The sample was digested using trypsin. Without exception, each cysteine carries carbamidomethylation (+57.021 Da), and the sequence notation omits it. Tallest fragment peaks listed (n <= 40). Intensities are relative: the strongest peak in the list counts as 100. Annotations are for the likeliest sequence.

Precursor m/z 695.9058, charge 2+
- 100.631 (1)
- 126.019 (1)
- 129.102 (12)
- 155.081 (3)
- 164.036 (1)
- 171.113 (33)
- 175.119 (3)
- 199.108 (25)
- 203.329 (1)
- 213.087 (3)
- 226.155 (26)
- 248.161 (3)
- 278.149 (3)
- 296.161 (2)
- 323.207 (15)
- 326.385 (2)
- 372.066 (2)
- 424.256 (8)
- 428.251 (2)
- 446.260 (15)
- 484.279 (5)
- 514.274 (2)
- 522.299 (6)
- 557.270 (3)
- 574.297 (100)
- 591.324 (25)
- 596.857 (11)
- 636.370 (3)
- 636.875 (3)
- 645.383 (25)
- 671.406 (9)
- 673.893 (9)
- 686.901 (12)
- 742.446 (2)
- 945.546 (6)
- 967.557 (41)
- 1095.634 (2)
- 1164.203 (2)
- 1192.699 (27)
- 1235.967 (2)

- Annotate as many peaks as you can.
  - y2, 248.161
- y4, 446.260
- y6, 671.406
- y7, 742.446
- y9, 967.557
- y9++, 484.279
- y11, 1192.699
- y11++, 596.857
- y12++, 645.383
- b2, 199.108
- b3, 296.161
- b4, 424.256
- b9, 945.546
- y1-H2O, 129.102
- y4-H2O, 428.251
- y12-H2O++, 636.370
- y12-NH3++, 636.875
- b3-H2O, 278.149
- a2, 171.113
- parent-H2O++, 686.901
- int(PK), 226.155
- int(PPK), 323.207

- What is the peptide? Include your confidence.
  TPPKPQAPKPTTK
Match probability: 99%

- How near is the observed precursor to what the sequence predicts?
  The error is -0.7 ppm, given a calculated m/z of 695.9063.

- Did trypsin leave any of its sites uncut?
  Zero missed sites.